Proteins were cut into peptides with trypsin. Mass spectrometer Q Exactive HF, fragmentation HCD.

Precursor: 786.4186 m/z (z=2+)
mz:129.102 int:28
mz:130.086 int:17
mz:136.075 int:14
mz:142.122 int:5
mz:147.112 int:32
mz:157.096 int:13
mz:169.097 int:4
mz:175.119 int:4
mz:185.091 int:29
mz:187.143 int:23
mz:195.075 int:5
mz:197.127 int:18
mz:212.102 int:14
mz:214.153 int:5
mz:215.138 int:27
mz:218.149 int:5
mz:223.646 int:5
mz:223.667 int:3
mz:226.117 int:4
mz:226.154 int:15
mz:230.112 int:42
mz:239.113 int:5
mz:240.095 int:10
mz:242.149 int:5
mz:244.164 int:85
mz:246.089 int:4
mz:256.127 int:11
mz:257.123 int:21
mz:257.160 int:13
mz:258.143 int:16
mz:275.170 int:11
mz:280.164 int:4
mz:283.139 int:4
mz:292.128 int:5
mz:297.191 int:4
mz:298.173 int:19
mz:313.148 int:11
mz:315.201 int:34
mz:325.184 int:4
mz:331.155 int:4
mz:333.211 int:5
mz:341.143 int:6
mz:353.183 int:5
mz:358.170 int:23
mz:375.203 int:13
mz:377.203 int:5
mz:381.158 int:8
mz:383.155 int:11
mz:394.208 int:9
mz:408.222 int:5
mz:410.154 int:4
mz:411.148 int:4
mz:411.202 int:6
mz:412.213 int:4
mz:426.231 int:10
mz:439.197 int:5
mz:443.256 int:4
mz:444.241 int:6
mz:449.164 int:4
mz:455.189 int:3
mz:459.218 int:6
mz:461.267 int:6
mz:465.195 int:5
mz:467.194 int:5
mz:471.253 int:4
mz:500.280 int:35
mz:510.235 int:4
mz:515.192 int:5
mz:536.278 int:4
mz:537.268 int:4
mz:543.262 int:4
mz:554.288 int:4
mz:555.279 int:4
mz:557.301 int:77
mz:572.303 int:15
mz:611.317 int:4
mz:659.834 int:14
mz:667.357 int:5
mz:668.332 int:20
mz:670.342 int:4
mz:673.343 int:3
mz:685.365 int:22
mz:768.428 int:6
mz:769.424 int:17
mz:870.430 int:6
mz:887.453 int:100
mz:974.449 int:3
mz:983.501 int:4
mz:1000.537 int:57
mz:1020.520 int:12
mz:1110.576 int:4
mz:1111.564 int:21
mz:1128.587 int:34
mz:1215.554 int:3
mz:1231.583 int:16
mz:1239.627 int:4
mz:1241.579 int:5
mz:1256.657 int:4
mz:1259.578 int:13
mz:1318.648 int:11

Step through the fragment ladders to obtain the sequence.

The precursor is at m/z 786.4186, its charge is 2+, and its neutral mass is 1570.823 Da.

In the y series, reading runs from the C-terminus and begins at water plus a proton (19.018):
y1 147.112: +128.094 = K
y2 275.170: +128.058 = Q
y4 500.280: +225.110 = a gap (could be P + Q, in either order)
y5 557.301: +57.021 = G
y6 685.365: +128.064 = Q
y8 887.453: +202.088 = a gap (could be A + M, or T + T, in either order)
y9 1000.537: +113.084 = L/I
y10 1128.587: +128.050 = Q
y11 1256.657: +128.070 = Q
Remaining mass between the last y ion and MH+: 315.17 = a stretch that the mass alone does not identify

The b-ion series, read from the N-terminus, with a start of 1.007 (one proton):
b2 215.138: +214.131 = a gap (could be L/I + T, in either order)
b4 444.241: +229.103 = a gap (could be Q + T, in either order)
b5 572.303: +128.062 = Q

From b 215.138, y 1256.657 and the neutral mass: 101.04 = T

From these steps alone: <gap 214.131>TQQL<gap 202.088>QG<gap 225.110>QK. L = Leu or Ile.

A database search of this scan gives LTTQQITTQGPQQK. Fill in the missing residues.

214.131 = LT (calculated 214.132)
202.088 = TT (calculated 202.095)
225.110 = PQ (calculated 225.111)
The whole peptide comes to 1570.831 Da, against 1570.823 measured.

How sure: almost certain, 99%
Assignments: 147.11 (y1), 275.17 (y2), 500.28 (y4), 557.30 (y5), 685.37 (y6), 887.45 (y8), 1000.54 (y9), 1128.59 (y10), 1256.66 (y11), 215.14 (b2), 444.24 (b4), 572.30 (b5), 129.10 (y1-H2O), 130.09 (y1-NH3), 257.16 (y2-H2O), 258.14 (y2-NH3), 668.33 (y6-NH3), 870.43 (y8-NH3), 1110.58 (y10-H2O), 1111.56 (y10-NH3), 1239.63 (y11-NH3), 670.34 (y12-H2O++), 197.13 (b2-H2O), 298.17 (b3-H2O), 426.23 (b4-H2O), 554.29 (b5-H2O), 555.28 (b5-NH3), 768.43 (b7-H2O), 187.14 (a2), 212.10 (int(TQ-H2O)), 214.15 (int(QI-CO)), 226.12 (int(PQ)), 230.11 (int(TQ)), 242.15 (int(QI)), 257.12 (int(QQ)), 283.14 (int(QGP)), 358.17 (int(TQQ)), 459.22 (int(TTQQ)), 471.25 (int(TQQI))